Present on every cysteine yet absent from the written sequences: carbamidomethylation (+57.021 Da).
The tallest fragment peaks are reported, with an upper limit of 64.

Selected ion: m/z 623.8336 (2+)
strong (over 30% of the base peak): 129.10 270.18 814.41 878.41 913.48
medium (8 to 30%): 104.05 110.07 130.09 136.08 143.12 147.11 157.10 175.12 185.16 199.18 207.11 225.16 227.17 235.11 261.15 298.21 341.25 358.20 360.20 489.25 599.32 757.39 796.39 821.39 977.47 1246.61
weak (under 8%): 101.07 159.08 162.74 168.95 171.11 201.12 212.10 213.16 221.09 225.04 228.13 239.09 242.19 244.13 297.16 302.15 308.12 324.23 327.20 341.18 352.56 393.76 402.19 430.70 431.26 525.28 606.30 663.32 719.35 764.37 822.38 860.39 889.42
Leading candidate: VGIVGGTGM[Oxidation]VGQR
Chance of being right: 99%
Lower-ranked matches: none in contention
Modifications: oxidation on M9; Monoisotopic mass: 1245.6500 Da; Error: +2.2 ppm; Matched intensity: 59%; Backbone bonds with an ion: 9 of 12; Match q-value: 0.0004; Precursor neutral mass: 1245.653 Da
Matched peaks: 101.07 [Imm-Q] | 104.05 [Imm-M] | 129.10 [a2+] | 157.10 [b2+] | 175.12 [y1+] | 242.19 [a3+] | 270.18 [b3+] | 327.20 [internal-GIVG] | 360.20 [y3+] | 402.19 [y8-H2O++] | 430.70 [y9-H2O++] | 489.25 [y10++] | 599.32 [y6-CH4SO+] | 606.30 [y5+] | 663.32 [y6+] | 757.39 [y8-CH4SO+] | 764.37 [y7+] | 814.41 [y9-CH4SO+] | 821.39 [y8+] | 860.39 [y9-H2O+] | 878.41 [y9+] | 913.48 [y10-CH4SO+] | 977.47 [y10+]

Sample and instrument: Digestion enzyme: trypsin. Instrument = Q Exactive. Processing: isotope clusters collapsed and converted to charge 1; other peaks left as measured.